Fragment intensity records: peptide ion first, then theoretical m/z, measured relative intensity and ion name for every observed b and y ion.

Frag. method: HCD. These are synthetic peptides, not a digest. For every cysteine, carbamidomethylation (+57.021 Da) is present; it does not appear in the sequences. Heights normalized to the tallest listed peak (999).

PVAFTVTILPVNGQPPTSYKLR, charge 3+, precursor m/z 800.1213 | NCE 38
175.119 99 y_1
197.128 287 b_2
268.166 283 b_3
288.203 32 y_2
415.234 105 b_4
432.751 118 y_7^2
481.277 437 y_8^2
516.282 85 b_5
573.817 18 y_10^2
579.361 26 y_4
615.350 102 b_6
666.393 54 y_5
680.373 24 y_12^2
716.398 82 b_7
728.899 47 y_13^2
767.441 73 y_6
785.441 28 y_14^2
829.482 56 b_8
864.494 259 y_7
942.041 18 y_17^2
942.566 32 b_9
961.547 999 y_8
1089.605 49 y_9
1146.627 125 y_10
1260.670 121 y_11
1359.738 28 y_12
1456.791 263 y_13
1569.875 38 y_14

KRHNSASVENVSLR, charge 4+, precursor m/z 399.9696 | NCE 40
175.119 604 y_1
188.121 12 y_3^2
268.656 14 b_4^2
285.203 29 b_2
288.203 354 y_2
312.172 79 b_5^2
347.691 125 b_6^2
375.235 999 y_3
391.207 308 b_7^2
422.262 27 b_3
440.741 126 b_8^2
474.303 148 y_4
505.262 63 b_9^2
536.305 47 b_4
562.284 30 b_10^2
588.346 103 y_5
623.337 43 b_5
694.374 46 b_6
781.406 80 b_7
880.475 21 b_8
1009.517 29 b_9

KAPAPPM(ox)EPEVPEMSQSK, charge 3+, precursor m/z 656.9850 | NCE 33
147.113 109 y_1
200.139 53 b_2
233.145 23 b_5^2
234.145 62 y_2
281.671 25 b_6^2
355.189 25 b_7^2
362.203 40 y_3
368.229 168 b_4
403.689 402 y_7^2
419.710 36 b_8^2
449.235 115 y_4
465.282 92 b_5
468.236 20 b_9^2
532.758 30 b_10^2
566.271 45 y_10^2
580.276 181 y_5
582.292 36 b_11^2
709.319 156 y_6
752.837 19 y_13^2
801.363 104 y_14^2
806.371 999 y_7
838.413 179 b_8
885.408 19 y_16^2
905.440 118 y_8
1034.482 24 y_9
1064.508 198 b_10
1131.535 156 y_10
1163.577 75 b_11

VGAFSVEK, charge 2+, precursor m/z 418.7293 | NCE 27
147.113 41 y_1
157.097 213 b_2
228.134 71 b_3
276.155 54 y_2
305.166 9 y_5^2
340.684 13 y_6^2
369.195 8 y_7^2
375.224 30 y_3
462.256 125 y_4
609.324 180 y_5
680.361 293 y_6
737.383 999 y_7

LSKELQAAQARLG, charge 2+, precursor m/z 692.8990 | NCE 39
189.123 31 y_2
201.123 76 b_2
329.218 104 b_3
345.224 103 y_3
416.262 199 y_4
458.261 467 b_4
485.272 18 b_9^2
544.320 195 y_5
571.345 77 b_5
592.841 128 y_11^2
615.357 479 y_6
636.357 53 y_12^2
686.394 921 y_7
699.404 22 b_6
770.441 13 b_7
814.453 999 y_8
927.537 954 y_9
1040.573 22 b_10
1056.580 774 y_10
1184.675 101 y_11
1271.707 49 y_12

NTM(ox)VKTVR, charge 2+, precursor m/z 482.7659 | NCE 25
175.119 376 y_1
216.098 291 b_2
274.187 97 y_2
363.133 290 b_3
375.221 764 y_6^2
425.744 999 y_7^2
462.202 192 b_4
503.330 597 y_4
602.398 563 y_5
749.434 472 y_6
790.413 86 b_7

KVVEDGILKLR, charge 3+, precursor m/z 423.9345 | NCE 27
175.119 152 y_1
208.653 23 y_3^2
228.171 35 b_2
265.195 167 y_4^2
288.203 176 y_2
321.737 16 y_5^2
327.239 14 b_3
350.247 234 y_6^2
407.761 127 y_7^2
416.298 368 y_3
456.282 21 b_4
472.282 184 y_8^2
521.816 999 y_9^2
529.382 563 y_4
571.351 603 y_10^2
628.330 170 b_6
642.466 47 y_5
699.488 97 y_6
741.414 119 b_7
814.515 206 y_7
854.498 20 b_8
943.557 230 y_8
1042.625 12 y_9

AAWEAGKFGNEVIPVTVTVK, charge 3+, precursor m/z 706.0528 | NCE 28
143.081 28 b_2
147.113 23 y_1
246.181 5 y_2
329.161 83 b_3
347.229 39 y_3
372.237 293 y_7^2
428.779 55 y_8^2
446.297 21 y_4
458.203 84 b_4
516.749 10 b_10^2
529.241 66 b_5
547.345 58 y_5
581.270 198 b_11^2
586.262 16 b_6
630.804 34 b_12^2
646.413 34 y_6
714.357 18 b_7
743.466 999 y_7
765.948 16 y_14^2
794.459 128 y_15^2
829.977 201 y_16^2
856.550 231 y_8
861.425 15 b_8
894.499 153 y_17^2
918.447 12 b_9
955.619 60 y_9
987.538 52 y_18^2
1032.490 16 b_10
1084.661 14 y_10
1161.532 141 b_11
1198.704 5 y_11
1255.726 16 y_12
1260.601 112 b_12
1373.685 27 b_13
1402.794 15 y_13

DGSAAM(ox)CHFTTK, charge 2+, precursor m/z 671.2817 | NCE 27
147.113 800 y_1
248.160 999 y_2
260.088 837 b_3
349.208 994 y_3
496.277 643 y_4
541.742 606 y_9^2
585.258 961 y_10^2
613.768 666 y_11^2
633.336 590 y_5
940.402 698 y_7
1011.439 882 y_8

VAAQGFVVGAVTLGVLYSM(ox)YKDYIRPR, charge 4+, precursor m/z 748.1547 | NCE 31
171.113 407 b_2
175.119 23 y_1
242.150 152 b_3
272.172 83 y_2
352.714 19 y_5^2
370.208 75 b_4
427.230 26 b_5
474.275 18 y_7^2
540.945 21 y_12^3
574.298 122 b_6
592.975 20 y_14^3
630.670 85 y_15^3
664.352 84 y_16^3
672.840 82 y_10^2
673.367 181 b_7
697.375 25 y_17^3
704.420 163 y_5
740.061 94 y_19^3
754.372 279 y_11^2
772.435 54 b_8
773.084 81 y_20^3
810.914 274 y_12^2
829.457 145 b_9
860.448 182 y_13^2
888.959 999 y_14^2
900.494 175 b_10
945.501 356 y_15^2
996.025 595 y_16^2
999.562 67 b_11
1045.559 257 y_17^2
1081.077 70 y_18^2
1109.588 698 y_19^2
1110.605 496 y_8
1159.122 327 y_20^2
1208.656 94 y_21^2